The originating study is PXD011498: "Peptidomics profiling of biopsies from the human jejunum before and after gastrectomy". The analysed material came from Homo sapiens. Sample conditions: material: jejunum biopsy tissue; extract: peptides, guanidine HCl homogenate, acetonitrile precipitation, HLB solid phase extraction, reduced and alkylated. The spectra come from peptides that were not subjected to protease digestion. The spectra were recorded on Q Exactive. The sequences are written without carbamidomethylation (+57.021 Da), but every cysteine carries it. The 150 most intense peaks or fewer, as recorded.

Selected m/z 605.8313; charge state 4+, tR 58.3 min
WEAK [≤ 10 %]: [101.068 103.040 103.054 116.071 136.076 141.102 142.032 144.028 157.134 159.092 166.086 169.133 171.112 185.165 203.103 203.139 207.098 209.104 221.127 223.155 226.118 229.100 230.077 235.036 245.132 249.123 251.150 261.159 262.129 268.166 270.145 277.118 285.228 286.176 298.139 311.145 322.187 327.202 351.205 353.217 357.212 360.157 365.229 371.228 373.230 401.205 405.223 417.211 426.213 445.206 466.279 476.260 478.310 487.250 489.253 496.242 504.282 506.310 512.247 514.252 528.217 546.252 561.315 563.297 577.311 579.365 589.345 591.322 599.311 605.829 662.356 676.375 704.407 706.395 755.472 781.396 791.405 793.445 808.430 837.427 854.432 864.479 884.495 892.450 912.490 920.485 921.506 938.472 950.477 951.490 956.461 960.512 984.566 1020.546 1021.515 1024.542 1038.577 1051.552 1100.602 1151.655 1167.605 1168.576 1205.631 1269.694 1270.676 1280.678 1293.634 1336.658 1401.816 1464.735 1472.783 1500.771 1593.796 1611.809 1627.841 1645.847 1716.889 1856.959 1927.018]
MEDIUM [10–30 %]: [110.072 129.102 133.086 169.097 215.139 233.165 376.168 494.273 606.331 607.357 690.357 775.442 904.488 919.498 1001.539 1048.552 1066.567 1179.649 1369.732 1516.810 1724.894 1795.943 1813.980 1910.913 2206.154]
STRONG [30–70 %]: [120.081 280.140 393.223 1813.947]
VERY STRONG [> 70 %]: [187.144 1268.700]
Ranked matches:
  TLAAHLPAEFTPAVHASLDKFLA - 99%
Modified residues: none | Theoretical neutral mass: 2419.2900 Da | Precursor error: +2.5 ppm | Explained intensity: 57% | Backbone bonds with an ion: 15 of 22 | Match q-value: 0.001 | Protein: Hemoglobin subunit alpha (HBA1, P69905) | Taxon: Homo sapiens | Observed mass: 2419.296 Da | Order taken from the database: T1-L2, P12-A13, S17-F21, L22-A23
Peaks accounted for:
- 110.072: Imm-H
- 120.081: Imm-F
- 141.102: internal-PA-CO
- 169.097: internal-PA
- 171.112: internal-AV
- 187.144: a2
- 203.139: y2
- 209.104: internal-AH
- 215.139: b2
- 221.127: internal-FT-CO
- 223.155: internal-HL-CO
- 233.165: internal-FL-CO
- 249.123: internal-FT
- 251.150: internal-HL
- 261.159: internal-FL
- 268.166: b3-H2O
- 270.145: internal-TPA
- 277.118: internal-EF
- 280.140: internal-AAH
- 286.176: b3
- 298.139: internal-PAE
- 322.187: internal-AHL
- 357.212: b4
- 393.223: internal-LAAH
- 405.223: internal-PAVH
- 417.211: internal-FTPA
- 445.206: internal-PAEF
- 466.279: a5
- 476.260: b5-H2O
- 494.273: b5
- 504.282: internal-LDKF
- 546.252: internal-PAEFT
- 589.345: b6-H2O
- 605.829: prec(4+)
- 676.375: y13-H2O(2+)
- 704.407: b7
- 775.442: b8
- 793.445: y7
- 864.479: y8
- 904.488: b9
- 1001.539: y9
- 1051.552: b10
- 1100.602: y10
- 1268.700: y12
- 1269.694: y12 M+1
- 1369.732: y13
- 1516.810: y14
- 1627.841: b16
- 1645.847: y15
- 1716.889: y16
- 1795.943: y17-H2O
- 1813.947: y17
- 1927.018: y18
- 2206.154: y21